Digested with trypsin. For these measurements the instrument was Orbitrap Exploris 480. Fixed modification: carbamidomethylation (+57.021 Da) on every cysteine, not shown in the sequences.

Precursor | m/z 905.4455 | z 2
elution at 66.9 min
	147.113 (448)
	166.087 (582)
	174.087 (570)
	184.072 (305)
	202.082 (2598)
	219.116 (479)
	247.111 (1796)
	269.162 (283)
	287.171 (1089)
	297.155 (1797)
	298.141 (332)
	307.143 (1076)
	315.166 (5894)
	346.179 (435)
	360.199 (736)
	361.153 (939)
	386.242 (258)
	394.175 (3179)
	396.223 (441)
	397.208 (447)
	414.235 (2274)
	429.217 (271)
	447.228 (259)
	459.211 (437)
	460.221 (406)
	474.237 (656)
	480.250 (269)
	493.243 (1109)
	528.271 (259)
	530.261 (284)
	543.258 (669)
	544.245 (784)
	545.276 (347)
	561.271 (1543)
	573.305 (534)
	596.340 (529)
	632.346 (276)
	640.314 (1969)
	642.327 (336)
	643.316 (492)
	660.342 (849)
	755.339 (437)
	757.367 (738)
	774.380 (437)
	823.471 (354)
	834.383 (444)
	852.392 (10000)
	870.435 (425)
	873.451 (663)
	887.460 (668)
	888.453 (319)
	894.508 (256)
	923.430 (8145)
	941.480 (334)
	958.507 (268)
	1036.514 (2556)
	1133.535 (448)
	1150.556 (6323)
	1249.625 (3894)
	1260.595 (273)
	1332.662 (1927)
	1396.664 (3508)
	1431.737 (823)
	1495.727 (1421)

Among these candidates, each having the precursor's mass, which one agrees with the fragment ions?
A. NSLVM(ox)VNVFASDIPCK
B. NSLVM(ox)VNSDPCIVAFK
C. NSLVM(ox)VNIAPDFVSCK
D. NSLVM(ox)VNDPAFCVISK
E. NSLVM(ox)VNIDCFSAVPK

Answer: C

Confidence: 0.99
Labelled peaks: 852.392: y7+; 923.430: y8+; 1150.556: y10+; 315.166: b3+; 1249.625: y11+; 1396.664: y12+; 394.175: y3+; 202.082: b2+; 1036.514: y9+; 414.235: b4+; 640.314: y5+; 1332.662: y12-CH4SO+; 297.155: b3-H2O+; 247.111: int. VM(ox); 561.271: b5+; 1495.727: y13+; 493.243: y4+; 287.171: a3+; 307.143: y2+; 361.153: int. M(ox)VN; 660.342: b6+; 1431.737: y13-CH4SO+; 544.245: b5-NH3+; 543.258: b5-H2O+; 887.460: b8+; 873.451: precursor-CH4SO++; 474.237: int. M(ox)VNI; 174.087: a2+; 596.340: b6-CH4SO+; 643.316: b6-NH3+; 219.116: int. VM(ox)-CO; 147.113: y1+; 1133.535: y10-NH3+; 397.208: b4-NH3+; 834.383: y7-H2O+; 396.223: b4-H2O+; 774.380: b7+; 755.339: y6+; 346.179: int. VM(ox)V; 870.435: b8-NH3+; 460.221: int. VM(ox)VN; 823.471: b8-CH4SO+; 642.327: b6-H2O+; 941.480: b9-NH3+; 298.141: b3-NH3+; 184.072: b2-H2O+; 632.346: a6+; 958.507: b9+; 447.228: int. SLVM(ox); 386.242: a4+; 894.508: b9-CH4SO+